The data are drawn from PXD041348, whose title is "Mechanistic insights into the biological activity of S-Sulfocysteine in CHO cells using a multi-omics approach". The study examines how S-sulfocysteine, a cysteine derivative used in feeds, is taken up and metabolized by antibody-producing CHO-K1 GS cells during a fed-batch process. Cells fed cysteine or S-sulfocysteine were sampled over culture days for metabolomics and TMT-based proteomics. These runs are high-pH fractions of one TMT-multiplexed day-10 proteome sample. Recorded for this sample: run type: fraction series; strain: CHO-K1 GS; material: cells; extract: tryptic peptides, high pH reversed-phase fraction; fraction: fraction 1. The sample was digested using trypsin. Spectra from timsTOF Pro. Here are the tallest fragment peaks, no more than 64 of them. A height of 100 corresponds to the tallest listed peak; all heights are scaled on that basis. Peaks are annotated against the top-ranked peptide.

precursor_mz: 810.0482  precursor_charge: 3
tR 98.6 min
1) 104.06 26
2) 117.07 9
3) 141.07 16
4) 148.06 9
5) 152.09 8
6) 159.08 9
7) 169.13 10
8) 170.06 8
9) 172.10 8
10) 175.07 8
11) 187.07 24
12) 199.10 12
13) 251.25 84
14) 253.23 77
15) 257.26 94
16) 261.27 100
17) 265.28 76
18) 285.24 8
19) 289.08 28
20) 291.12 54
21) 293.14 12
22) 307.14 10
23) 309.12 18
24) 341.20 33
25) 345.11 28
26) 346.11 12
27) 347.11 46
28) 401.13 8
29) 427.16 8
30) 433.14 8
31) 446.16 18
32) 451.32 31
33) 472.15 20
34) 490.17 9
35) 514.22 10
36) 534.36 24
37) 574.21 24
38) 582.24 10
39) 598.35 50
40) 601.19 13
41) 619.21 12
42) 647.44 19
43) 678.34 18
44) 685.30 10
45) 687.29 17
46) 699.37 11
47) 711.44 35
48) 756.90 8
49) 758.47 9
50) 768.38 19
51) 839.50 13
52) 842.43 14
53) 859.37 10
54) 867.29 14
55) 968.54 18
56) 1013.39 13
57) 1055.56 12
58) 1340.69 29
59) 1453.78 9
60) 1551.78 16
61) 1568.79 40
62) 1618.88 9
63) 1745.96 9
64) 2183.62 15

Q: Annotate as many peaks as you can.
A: 289.08 is b2, 346.11 is b3, 433.14 is b4, 451.32 is y1, 472.15 is b5-H2O, 490.17 is b5, 534.36 is y2-CH4SO, 598.35 is y2, 601.19 is b6-H2O, 619.21 is b6, 647.44 is y3-CH4SO, 699.37 is y10^2, 711.44 is y3, 839.50 is y4, 968.54 is y5, 1013.39 is b11-H2O, 1055.56 is y6, 1340.69 is y9, 1551.78 is y13-NH3, 1568.79 is y13

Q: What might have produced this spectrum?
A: (+42.01)-MDGSGEQLGGGGPTSSEQIM(+15.99)K(+304.21) (99%)

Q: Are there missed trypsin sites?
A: No.

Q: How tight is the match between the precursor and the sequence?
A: m/z (calc) = 810.0479; error = +0.4 ppm.

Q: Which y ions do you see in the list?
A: y1, y2, y3, y4, y5, y6, y9, y10 and y13.

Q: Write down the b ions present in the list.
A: b2, b3, b4, b5 and b6.